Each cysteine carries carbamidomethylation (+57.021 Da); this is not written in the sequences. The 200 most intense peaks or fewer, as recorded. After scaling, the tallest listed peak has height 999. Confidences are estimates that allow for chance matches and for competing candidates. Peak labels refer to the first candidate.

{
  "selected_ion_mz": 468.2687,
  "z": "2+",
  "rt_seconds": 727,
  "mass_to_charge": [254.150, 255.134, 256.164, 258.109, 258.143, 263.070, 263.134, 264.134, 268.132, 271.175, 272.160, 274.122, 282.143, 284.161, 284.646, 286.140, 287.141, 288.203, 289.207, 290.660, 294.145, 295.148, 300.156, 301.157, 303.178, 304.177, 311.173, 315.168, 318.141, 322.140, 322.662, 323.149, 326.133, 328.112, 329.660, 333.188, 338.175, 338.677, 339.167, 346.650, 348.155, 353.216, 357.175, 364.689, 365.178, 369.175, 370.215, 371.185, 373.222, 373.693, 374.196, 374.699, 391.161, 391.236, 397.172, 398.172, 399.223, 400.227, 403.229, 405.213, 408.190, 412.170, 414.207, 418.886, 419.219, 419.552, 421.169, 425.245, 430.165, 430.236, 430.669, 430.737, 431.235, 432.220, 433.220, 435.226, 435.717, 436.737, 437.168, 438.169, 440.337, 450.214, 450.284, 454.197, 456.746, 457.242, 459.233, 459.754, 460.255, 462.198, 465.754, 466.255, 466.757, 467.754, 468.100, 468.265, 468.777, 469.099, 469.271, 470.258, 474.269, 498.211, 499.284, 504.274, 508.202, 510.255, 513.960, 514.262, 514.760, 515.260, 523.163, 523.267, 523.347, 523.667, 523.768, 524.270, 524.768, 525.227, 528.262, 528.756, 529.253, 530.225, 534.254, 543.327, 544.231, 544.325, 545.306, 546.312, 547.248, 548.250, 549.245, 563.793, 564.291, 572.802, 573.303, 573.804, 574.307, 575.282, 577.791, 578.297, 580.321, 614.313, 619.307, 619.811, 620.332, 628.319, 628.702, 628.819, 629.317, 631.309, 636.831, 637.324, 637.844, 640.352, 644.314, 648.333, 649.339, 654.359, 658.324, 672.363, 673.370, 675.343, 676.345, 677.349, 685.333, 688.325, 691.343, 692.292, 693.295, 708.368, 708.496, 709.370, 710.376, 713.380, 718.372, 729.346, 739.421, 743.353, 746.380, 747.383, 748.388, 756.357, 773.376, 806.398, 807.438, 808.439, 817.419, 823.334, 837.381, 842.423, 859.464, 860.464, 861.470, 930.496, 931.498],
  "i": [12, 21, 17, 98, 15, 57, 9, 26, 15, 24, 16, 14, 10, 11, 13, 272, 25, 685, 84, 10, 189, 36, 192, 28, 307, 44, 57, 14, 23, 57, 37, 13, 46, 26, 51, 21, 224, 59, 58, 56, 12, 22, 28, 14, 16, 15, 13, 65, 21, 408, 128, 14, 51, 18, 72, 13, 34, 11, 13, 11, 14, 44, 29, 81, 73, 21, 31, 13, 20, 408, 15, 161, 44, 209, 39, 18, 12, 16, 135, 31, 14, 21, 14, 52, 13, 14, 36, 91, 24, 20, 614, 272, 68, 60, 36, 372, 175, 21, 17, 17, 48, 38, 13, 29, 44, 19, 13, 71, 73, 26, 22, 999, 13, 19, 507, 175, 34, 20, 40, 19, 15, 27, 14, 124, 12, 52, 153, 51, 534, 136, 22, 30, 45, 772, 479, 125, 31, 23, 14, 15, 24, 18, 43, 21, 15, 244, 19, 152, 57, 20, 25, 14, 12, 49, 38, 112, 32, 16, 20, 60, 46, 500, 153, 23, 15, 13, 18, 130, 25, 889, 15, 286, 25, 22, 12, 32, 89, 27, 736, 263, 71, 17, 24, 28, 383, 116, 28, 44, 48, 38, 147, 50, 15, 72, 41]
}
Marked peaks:
* 271.175 = y2-NH3
* 288.203 = y2
* 289.207 = y2 M+1
* 300.156 = ADL internal
* 301.157 = ADL internal M+1
* 373.222 = b3-H2O
* 391.236 = b3
* 403.229 = y3
* 405.213 = VYAA internal
* 457.242 = y4-NH3
* 459.754 = precursor-NH3++
* 460.255 = precursor-NH3++ M+1
* 474.269 = y4
* 545.306 = y5
* 546.312 = y5 M+1
* 631.309 = b6-NH3
* 648.333 = b6
* 649.339 = b6 M+1
* 691.343 = y6-NH3
* 708.368 = y6
* 709.370 = y6 M+1
* 710.376 = y6 M+2
* 807.438 = y7
* 808.439 = y7 M+1
Candidate peptides:
1) KVYAADLR	almost certain, 99%
Calculated mass: 934.5236 Da | Matched intensity: 19% | Source protein: OB-fold nucleic acid binding domain protein (MXAN_2808, Q1D8J8) | Residues: 6-13 | Observed mass: 934.523 Da | Order not shown by the fragments: L7-R8
Likely also present: EQVDALAKDEQR, charge 3, m/z 467.90; its peaks: b2 258.109, y2 303.178, b3 357.175, y3 432.220, y4 547.248, y5 675.343, y6 746.380, y7 859.464

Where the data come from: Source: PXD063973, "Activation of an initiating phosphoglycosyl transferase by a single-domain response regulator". Sample source (organism): Myxococcus xanthus DK 1622. The study asks how the phosphorylated single-domain response regulator EpsW activates exopolysaccharide biosynthesis in Myxococcus xanthus. It compares whole-cell proteomes of an epsW deletion mutant and wild type, and uses MiniTurbo proximity labelling (mTurbo-EpsW versus an sfGFP-mTurbo control) in wild type, difE and difD difG mutant backgrounds to find EpsW interaction partners. Recorded for this sample: strain: DK1622 background; material: cells. Cleaved with trypsin. The instrument was Orbitrap Exploris 480, and the fragmentation method was HCD.